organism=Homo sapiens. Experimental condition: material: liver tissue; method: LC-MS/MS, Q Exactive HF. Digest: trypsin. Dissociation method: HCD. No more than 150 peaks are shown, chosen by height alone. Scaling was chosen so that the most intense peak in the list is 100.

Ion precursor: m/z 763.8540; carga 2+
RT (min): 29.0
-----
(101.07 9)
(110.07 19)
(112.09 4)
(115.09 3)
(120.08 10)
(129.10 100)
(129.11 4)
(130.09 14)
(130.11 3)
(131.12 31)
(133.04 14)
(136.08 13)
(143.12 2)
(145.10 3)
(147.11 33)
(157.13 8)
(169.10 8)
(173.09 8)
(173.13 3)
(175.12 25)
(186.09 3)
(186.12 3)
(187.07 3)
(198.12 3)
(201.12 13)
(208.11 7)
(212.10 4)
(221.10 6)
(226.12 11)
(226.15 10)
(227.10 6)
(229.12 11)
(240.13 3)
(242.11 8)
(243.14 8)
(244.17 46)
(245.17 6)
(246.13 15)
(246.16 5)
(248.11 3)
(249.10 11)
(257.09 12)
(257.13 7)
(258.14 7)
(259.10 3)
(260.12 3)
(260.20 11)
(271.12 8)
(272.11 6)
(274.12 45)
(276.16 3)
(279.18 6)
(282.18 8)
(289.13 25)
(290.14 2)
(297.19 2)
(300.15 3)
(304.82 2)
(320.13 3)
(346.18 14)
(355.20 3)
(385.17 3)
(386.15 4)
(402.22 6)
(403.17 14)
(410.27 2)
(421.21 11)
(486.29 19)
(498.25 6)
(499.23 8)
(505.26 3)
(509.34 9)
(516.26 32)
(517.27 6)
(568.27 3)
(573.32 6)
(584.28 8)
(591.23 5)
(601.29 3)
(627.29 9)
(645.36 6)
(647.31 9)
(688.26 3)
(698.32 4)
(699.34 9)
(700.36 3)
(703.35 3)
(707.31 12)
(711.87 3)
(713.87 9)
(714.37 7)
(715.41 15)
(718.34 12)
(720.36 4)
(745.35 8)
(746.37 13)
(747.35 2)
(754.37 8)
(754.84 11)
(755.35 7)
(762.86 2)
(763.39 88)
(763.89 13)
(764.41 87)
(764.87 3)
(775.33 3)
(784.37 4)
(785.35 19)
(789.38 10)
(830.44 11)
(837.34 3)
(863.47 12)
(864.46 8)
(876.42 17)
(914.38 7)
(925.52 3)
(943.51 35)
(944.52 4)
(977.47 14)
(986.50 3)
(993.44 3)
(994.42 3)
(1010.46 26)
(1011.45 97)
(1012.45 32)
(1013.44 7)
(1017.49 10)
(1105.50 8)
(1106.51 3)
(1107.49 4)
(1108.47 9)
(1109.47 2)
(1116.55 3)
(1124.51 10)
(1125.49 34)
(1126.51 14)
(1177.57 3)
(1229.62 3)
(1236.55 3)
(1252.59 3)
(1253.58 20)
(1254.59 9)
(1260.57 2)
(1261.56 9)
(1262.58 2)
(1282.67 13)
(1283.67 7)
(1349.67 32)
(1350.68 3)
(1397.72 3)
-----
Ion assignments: {"147.11": "y1 +K", "260.20": "y2 +L", "698.32": "y5 +N[+0.9840]YC[+57.0215]", "785.35": "y6 +S", "914.38": "y7 +E", "1011.45": "y8 +P", "1125.49": "y9 +N", "1253.58": "y10 +K", "627.29": "y10^2", "707.31": "y11^2 +C[+57.0215]", "274.12": "b2 +IC[+57.0215]", "402.22": "b3 +K", "516.26": "b4 +N", "1107.49": "b9", "129.10": "y1-18", "130.09": "y1-17", "993.44": "y8-18", "994.42": "y8-17", "1108.47": "y9-17", "1236.55": "y10-17", "498.25": "b4-18", "499.23": "b4-17", "246.13": "a2", "754.84": "prec-18^2", "403.17": "int. C[+57.0215]KN", "133.04": "imm C(cam)", "136.08": "imm Y", "130.11": "y1-18 13C", "517.27": "b4 13C", "755.35": "prec-18^2 13C", "1012.45": "y8 13C", "1013.44": "y8 13C2", "1109.47": "y9-17 13C", "1254.59": "y10 13C"}
Best candidate: IC[+57.0215]KNPESN[+0.9840]YC[+57.0215]LK
Estimated probability: 99%
Competing matches: -
Modified residues: carbamidomethylation on C2, deamidation on N8 and carbamidomethylation on C10; Chemical formula: C64H103N17O22S2; Precursor mass error: +1.9 ppm; Neutral mass: 1525.693 Da